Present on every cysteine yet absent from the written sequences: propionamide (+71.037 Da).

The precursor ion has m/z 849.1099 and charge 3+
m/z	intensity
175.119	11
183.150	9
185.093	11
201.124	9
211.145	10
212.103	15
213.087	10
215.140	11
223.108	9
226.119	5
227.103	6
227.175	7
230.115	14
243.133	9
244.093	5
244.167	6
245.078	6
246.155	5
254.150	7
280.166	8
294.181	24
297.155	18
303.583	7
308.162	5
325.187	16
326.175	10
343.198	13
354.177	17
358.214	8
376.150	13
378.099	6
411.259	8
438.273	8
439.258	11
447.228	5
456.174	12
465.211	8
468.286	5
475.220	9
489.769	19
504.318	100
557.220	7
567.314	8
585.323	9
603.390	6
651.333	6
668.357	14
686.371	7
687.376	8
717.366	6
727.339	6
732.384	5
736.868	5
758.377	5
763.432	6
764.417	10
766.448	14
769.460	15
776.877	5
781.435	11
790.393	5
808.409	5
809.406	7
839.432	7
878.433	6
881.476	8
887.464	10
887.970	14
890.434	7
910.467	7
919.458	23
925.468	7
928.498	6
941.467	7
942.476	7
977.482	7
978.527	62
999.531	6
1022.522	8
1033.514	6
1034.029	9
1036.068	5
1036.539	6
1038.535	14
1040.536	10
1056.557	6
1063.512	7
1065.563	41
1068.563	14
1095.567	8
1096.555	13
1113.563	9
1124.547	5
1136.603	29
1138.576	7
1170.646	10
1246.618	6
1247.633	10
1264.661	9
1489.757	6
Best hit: QTIIETLEQGPAQASPDYVPIFK
How sure: confident
Close rivals: -
PTMs: none | Formula: C116H181N27O37 | Theoretical neutral mass: 2544.3112 Da | Precursor neutral mass: 2544.308 Da | Order not fixed by the main ion series: Q1-T2, I4-E5, L7-E8, P20-I21, F22-K23
Fragment ions: 294.181 y2+, 504.318 y4+, 603.390 y5+, 766.448 y6+, 881.476 y7+, 978.527 y8+, 489.769 y8++, 1065.563 y9+, 1136.603 y10+, 1264.661 y11+, 668.357 y12++, 1489.757 y14+, 809.406 y15++, 230.115 b2+, 343.198 b3+, 585.323 b5+, 686.371 b6+, 928.498 b8+, 1056.557 b9+, 1113.563 b10+, 1247.633 y11-NH3+, 736.868 y14-NH3++, 212.103 b2-H2O+, 213.087 b2-NH3+, 325.187 b3-H2O+, 326.175 b3-NH3+, 438.273 b4-H2O+, 439.258 b4-NH3+, 567.314 b5-H2O+, 781.435 b7-H2O+, 1038.535 b9-H2O+, 1095.567 b10-H2O+, 1096.555 b10-NH3+, 183.150 PI-CO internal, 185.093 SP internal, 211.145 PI internal, 215.140 TI internal, 226.119 GPA internal, 227.175 II internal, 243.133 IE internal, 297.155 PAQ internal, 354.177 QGPA internal, 358.214 PIF internal, 376.150 PDY internal, 475.220 PDYV internal

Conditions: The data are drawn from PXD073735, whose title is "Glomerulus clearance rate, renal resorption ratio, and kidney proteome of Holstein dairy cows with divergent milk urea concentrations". Taxonomy: Bos taurus. Recorded for this sample: strain: German Holstein; material: kidney cortex and medulla; medium: total mixed ration, 15% crude protein. Peptides were produced with trypsin as the protease. The mass spectrometer was Q Exactive HF.